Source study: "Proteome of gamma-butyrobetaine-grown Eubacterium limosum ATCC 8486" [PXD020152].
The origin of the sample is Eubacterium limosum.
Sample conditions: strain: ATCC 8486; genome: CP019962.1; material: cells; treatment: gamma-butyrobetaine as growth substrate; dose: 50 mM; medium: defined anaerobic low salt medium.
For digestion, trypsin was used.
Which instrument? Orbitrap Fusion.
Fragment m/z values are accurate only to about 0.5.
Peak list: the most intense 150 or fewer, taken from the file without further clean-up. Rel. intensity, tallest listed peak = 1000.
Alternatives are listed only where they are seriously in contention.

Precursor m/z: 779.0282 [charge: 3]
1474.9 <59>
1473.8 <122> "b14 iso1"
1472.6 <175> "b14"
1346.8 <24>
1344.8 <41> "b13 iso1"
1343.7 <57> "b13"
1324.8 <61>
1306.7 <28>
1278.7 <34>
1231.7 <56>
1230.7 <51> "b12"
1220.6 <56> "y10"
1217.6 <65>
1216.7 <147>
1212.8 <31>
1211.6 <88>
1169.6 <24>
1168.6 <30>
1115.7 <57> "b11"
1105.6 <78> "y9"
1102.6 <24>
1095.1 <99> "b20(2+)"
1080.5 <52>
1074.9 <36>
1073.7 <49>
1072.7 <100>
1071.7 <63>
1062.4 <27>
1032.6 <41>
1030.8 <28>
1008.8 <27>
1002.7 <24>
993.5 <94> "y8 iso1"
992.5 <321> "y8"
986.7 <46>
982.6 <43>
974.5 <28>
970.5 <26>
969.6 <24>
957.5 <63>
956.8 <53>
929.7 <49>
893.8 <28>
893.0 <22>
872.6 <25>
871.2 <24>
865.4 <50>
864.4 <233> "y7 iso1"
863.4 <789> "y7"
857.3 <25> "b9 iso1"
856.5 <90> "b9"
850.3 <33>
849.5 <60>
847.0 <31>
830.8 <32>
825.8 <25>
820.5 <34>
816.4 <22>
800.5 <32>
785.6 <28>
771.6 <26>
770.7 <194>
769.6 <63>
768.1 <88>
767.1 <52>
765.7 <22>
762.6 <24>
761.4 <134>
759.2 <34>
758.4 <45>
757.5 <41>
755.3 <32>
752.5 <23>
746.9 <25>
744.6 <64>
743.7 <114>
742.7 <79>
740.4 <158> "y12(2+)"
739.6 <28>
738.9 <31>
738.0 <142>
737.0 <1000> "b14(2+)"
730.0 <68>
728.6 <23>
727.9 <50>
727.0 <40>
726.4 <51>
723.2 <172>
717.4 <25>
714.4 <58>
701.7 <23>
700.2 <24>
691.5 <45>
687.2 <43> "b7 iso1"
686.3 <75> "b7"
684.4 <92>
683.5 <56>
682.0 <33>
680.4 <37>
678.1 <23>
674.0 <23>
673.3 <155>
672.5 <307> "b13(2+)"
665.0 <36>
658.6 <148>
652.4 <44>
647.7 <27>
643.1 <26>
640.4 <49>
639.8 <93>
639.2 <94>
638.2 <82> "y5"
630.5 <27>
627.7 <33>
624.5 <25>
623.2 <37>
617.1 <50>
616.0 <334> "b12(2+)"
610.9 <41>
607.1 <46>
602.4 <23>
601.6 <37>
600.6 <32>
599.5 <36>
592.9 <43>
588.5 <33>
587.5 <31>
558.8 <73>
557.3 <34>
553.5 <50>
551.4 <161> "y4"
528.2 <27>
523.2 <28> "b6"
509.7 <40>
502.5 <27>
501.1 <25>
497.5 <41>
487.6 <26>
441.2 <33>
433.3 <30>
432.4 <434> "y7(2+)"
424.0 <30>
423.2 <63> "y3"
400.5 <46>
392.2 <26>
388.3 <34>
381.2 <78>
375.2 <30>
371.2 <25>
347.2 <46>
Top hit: AVASHGYGIC(+57.02)VDIEPQSQM(+15.99)EK
Reliability: 99%
Modified residues: carbamidomethylation on C10 and oxidation on M19 | Molecular formula: C98H155N27O35S2 | Theoretical neutral mass: 2334.0620 Da | Bond coverage: 11 of 20 | Order taken from the database: A1-G6, G8-I9, C10-V11, P15-Q16, M19-E20